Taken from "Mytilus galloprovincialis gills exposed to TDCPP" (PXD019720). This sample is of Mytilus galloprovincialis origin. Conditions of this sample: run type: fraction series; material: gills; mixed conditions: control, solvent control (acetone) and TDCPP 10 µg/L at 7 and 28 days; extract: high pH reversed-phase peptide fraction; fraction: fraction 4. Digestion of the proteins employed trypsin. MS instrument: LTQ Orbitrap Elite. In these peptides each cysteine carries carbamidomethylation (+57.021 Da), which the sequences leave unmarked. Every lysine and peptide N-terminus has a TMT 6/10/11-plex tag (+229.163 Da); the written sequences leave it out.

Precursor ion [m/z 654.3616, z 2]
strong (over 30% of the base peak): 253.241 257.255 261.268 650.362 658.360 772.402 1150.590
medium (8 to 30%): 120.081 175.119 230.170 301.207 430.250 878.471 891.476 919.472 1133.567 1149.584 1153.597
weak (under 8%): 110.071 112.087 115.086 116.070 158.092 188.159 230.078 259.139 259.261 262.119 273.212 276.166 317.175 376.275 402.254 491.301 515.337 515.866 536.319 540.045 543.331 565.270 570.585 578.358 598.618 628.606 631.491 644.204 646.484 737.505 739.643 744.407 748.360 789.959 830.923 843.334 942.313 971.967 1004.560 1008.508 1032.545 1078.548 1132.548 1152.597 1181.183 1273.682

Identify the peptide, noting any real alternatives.
AELN[+0.9840]NFLTR
Reliability: 99%

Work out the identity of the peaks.
- b5, 772.402
- y5, 650.362
- b4, 658.360
- tag ion, 230.170
- immonium F, 120.081
- a6, 891.476
- b6, 919.472
- b2, 430.250
- b1, 301.207
- y1, 175.119
- y7, 878.471
- b3, 543.331
- b7, 1032.545
- a5, 744.407
- a2, 402.254
- a7, 1004.560
- y4, 536.319
- y5-NH3^2+, 317.175
- a3, 515.337
- y2, 276.166
- a1, 273.212
- y1-NH3, 158.092
- immonium R-NH3, 112.087
- y2-NH3, 259.139
- y6-NH3, 748.360

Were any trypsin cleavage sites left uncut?
Missed cleavages: none.